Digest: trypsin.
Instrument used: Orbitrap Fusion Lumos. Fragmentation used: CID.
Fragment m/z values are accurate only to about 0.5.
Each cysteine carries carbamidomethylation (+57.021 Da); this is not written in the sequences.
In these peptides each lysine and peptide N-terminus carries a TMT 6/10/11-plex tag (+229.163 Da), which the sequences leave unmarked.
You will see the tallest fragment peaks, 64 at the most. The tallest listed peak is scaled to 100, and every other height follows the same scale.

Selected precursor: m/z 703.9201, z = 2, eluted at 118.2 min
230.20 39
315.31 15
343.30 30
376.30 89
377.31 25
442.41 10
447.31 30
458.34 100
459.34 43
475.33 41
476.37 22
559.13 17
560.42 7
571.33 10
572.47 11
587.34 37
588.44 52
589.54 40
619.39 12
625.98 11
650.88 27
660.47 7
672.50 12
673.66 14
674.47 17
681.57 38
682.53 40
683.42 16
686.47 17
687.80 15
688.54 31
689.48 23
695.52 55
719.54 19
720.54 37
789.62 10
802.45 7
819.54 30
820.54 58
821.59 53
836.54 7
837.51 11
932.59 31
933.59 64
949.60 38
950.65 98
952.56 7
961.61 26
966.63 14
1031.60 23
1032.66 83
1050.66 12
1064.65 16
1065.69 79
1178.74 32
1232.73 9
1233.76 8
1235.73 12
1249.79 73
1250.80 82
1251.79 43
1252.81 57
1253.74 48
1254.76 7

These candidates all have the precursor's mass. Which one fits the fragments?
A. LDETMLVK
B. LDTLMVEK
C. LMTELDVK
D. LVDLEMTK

It's A: LDETMLVK.

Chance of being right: 0.99
Fragment ions: 376.30 is y(1) | 475.33 is y(2) | 588.44 is y(3) | 719.54 is y(4) | 820.54 is y(5) | 949.60 is y(6) | 1064.65 is y(7) | 343.30 is b(1) | 458.34 is b(2) | 587.34 is b(3) | 819.54 is b(5) | 932.59 is b(6) | 1031.60 is b(7) | 571.33 is y(3)-NH3 | 315.31 is a(1) | 660.47 is a(4) | 377.31 is y(1) isotope